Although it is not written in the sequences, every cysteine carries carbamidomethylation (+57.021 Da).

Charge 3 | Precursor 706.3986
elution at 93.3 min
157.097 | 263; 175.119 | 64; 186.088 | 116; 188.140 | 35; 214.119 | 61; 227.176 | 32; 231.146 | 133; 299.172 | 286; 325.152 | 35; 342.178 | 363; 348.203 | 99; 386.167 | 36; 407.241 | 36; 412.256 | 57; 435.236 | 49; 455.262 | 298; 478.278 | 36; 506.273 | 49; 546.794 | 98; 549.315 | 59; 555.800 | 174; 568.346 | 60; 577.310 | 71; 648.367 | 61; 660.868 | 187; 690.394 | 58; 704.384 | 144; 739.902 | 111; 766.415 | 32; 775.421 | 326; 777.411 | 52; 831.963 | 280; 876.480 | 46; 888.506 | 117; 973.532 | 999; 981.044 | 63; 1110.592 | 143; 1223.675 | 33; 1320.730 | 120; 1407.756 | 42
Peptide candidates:
- (carb)-IGQLLAASPLHPVETATTVR, 85%
Formula: C93H157N27O29 | Monoisotopic mass: 2116.1641 Da | Error: +4.7 ppm | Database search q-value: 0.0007 | Protein match: YCII-related domain-containing protein (NITINOP_1533, A0A0S4KPZ8) | Precursor neutral mass: 2116.174 Da
Peak identities: 973.532 = y9 | 342.178 = b3 | 775.421 = y15 2+ | 455.262 = b4 | 299.172 = GQL internal | 831.963 = y16 2+ | 157.097 = b1 | 660.868 = y12 2+ | 555.800 = y10 2+ | 704.384 = y13 2+ | 1110.592 = y10 | 1320.730 = y12 | 888.506 = y17 2+ | 186.088 = GQ internal | 739.902 = y14 2+ | 348.203 = PLH internal | 546.794 = y10-H2O 2+ | 175.119 = y1 | 981.044 = y19 2+ | 214.119 = b2 | 648.367 = y6 | 568.346 = b5 | 412.256 = GQLL internal | 777.411 = y7 | 435.236 = SPLH internal | 876.480 = y8 | 1407.756 = y13 | 325.152 = b3-NH3 | 1223.675 = y11 | 766.415 = y15-H2O 2+ | 227.176 = LL internal

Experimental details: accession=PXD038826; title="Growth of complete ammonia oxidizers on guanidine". The sample was sourced from Candidatus Nitrospira inopinata. Proteins were cut into peptides with trypsin. Instrument: Q Exactive HF (fragmentation by HCD).